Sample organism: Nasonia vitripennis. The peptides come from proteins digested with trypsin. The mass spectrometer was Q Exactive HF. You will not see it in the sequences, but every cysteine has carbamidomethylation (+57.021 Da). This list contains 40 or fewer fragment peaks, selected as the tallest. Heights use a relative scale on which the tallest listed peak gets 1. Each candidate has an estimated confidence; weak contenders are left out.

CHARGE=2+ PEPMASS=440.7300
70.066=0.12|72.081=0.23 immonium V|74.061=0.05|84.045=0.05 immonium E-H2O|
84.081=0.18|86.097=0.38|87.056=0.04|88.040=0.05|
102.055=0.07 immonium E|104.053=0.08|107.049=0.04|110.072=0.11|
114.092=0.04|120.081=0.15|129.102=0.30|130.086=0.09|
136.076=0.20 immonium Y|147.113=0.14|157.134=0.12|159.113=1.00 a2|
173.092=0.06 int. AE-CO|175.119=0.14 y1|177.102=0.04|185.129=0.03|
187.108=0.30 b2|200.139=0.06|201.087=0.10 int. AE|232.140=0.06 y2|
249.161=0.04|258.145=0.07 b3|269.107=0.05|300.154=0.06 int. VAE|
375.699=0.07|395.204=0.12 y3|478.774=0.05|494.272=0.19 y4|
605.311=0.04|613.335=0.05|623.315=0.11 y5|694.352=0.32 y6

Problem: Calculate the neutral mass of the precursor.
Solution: Neutral mass: 879.445 Da; formula: (m/z − 1.00728) × 2.

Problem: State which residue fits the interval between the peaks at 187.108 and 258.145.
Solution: The gap comes to 71.037. The residue that fits is alanine (A), residue mass 71.037.

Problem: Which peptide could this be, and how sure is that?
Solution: SVAEVYGR - 0.99

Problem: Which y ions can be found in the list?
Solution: y1, y2, y3, y4, y5 and y6.

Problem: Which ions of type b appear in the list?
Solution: b2 and b3.

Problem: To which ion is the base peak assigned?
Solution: The peak at m/z 159.113 is a2: the first 2 residues (SV), charge 1+, minus CO.